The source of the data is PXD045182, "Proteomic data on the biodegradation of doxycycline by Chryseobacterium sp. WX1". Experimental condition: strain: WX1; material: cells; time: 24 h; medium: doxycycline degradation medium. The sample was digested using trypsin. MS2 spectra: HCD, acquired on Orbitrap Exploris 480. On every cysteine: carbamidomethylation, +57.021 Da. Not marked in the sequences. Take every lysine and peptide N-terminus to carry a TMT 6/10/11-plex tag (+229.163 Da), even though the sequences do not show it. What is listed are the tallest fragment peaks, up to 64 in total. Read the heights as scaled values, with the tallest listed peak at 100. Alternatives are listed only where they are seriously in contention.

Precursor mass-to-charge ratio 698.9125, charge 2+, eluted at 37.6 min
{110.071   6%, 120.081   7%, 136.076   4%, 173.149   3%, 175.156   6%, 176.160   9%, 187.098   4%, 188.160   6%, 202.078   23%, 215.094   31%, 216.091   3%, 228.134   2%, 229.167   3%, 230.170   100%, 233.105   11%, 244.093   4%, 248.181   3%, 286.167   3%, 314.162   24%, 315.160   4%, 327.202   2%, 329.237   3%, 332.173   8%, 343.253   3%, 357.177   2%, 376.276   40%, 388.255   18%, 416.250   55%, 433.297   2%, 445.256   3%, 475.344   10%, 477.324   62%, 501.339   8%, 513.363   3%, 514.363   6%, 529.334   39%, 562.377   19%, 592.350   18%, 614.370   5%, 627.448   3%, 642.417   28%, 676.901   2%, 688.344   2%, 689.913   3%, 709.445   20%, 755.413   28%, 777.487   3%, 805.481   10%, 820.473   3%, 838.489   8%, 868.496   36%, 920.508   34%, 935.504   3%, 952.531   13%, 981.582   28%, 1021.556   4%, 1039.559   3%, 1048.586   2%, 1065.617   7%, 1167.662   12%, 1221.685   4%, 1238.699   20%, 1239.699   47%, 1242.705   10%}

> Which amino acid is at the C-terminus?
K, that is, lysine.

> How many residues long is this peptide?
Residues: 7.

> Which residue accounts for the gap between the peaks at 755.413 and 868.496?
The separation is 113.083, consistent with leucine or isoleucine (L/I) at residue mass 113.084.

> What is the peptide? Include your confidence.
WILYDTK - high

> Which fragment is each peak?
| m/z | ion |
|---|---|
| 376.276 | y1 |
| 477.324 | y2 |
| 592.350 | y3 |
| 755.413 | y4 |
| 868.496 | y5 |
| 981.582 | y6 |
| 416.250 | b1 |
| 529.334 | b2 |
| 642.417 | b3 |
| 805.481 | b4 |
| 920.508 | b5 |
| 1021.556 | b6 |
| 388.255 | a1 |
| 501.339 | a2 |
| 777.487 | a4 |
| 689.913 | parent-H2O 2+ |
| 136.076 | Y immonium |
| 230.170 | cleaved tag |

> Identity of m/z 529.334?
It is b2 at m/z 529.334: the first 2 residues (WI), charge 1+.

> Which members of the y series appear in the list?
y1, y2, y3, y4, y5 and y6.

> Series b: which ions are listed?
b1, b2, b3, b4, b5 and b6.

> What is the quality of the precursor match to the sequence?
The error is -4.5 ppm relative to the theoretical m/z of 698.9157.